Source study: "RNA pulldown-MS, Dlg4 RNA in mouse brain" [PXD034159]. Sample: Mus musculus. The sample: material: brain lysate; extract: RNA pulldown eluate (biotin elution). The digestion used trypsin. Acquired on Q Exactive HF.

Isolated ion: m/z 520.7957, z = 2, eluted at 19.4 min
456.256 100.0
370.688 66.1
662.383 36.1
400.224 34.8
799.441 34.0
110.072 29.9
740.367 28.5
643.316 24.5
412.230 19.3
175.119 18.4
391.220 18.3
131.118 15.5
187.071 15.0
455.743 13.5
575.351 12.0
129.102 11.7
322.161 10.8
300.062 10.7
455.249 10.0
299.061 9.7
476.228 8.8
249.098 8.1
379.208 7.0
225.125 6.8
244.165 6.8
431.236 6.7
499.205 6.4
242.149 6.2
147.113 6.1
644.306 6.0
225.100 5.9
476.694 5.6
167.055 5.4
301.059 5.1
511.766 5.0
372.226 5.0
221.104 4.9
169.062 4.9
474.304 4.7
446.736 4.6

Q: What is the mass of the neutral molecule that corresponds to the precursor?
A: The neutral mass is 1039.577 Da, from (m/z − 1.00728) × 2.

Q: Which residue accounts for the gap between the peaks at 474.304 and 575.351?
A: Between the peaks lies a gap of 101.047, matching threonine (T), for which the residue mass is 101.048.

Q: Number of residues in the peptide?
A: Peptide length = 9 residues.

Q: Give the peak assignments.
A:
175.119  y1 +R
474.304  y4 +SVL
575.351  y5 +T
662.383  y6 +S
799.441  y7 +H
400.224  y7^2+
242.149  b2 +LQ
379.208  b3 +H
391.220  y7-18^2+
455.249  y8-18^2+
455.743  y8-17^2+
225.125  b2-17
110.072  imm. H

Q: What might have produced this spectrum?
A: LQHSTSVLR (confident)

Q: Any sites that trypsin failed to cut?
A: Missed sites: 0.

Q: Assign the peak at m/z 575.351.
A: The peak at m/z 575.351 belongs to y5, i.e. the last 5 residues (TSVLR), charge 1+.

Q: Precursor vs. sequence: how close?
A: That is an error of -0.6 ppm, since the calculated m/z is 520.7960.